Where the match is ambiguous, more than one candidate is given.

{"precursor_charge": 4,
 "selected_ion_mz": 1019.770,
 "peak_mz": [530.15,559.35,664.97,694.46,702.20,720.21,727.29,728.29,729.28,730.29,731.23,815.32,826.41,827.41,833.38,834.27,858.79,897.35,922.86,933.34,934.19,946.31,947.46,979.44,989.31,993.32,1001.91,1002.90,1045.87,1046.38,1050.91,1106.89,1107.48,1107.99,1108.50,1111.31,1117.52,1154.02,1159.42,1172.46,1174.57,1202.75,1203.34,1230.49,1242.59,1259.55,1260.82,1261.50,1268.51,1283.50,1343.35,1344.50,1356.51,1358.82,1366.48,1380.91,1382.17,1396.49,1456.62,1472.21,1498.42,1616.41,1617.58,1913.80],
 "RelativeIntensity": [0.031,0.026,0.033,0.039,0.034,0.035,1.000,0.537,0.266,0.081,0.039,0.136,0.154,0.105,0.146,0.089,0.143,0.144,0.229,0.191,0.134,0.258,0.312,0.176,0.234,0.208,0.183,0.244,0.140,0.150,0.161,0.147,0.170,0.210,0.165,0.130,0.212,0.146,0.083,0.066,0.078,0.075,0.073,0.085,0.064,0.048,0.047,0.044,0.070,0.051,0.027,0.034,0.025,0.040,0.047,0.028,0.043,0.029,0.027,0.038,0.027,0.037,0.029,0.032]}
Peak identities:
| m/z | ion |
|---|---|
| 727.29 | y6+ |
| 826.41 | y7+ |
| 897.35 | y8+ |
| 933.34 | y16++ |
| 989.31 | y17++ |
| 1046.38 | y18++ |
| 1159.42 | y20++ |
| 720.21 | b7+ |
| 833.38 | b8+ |
| 946.31 | b9+ |
| 993.32 | b18++ |
| 1106.89 | b20++ |
| 1230.49 | b22++ |
| 530.15 | b5-H2O+ |
| 702.20 | b7-H2O+ |
| 815.32 | b8-H2O+ |
| 728.29 | y6+ iso1 |
| 827.41 | y7+ iso1 |
| 834.27 | b8+ iso1 |
Call: DIATFATLISTYEEGFLLIIEPYEIENAAVPNPIMR, carrying a sodium ion in place of a proton (+21.982 Da) at an undetermined site (40%)

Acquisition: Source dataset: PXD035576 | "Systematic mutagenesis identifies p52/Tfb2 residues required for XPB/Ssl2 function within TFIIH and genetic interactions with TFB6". Source organism: Saccharomyces cerevisiae. Experimental condition: material: Rad3-protein A immunoprecipitate (TFIIH) from whole-cell extract; medium: CSM minus leucine; extract: IgG pull-down, TEV elution, trypsin digest. For digestion, trypsin was used. For these measurements the instrument was Orbitrap Eclipse. The fragment scans are low resolution (about ±0.5 m/z).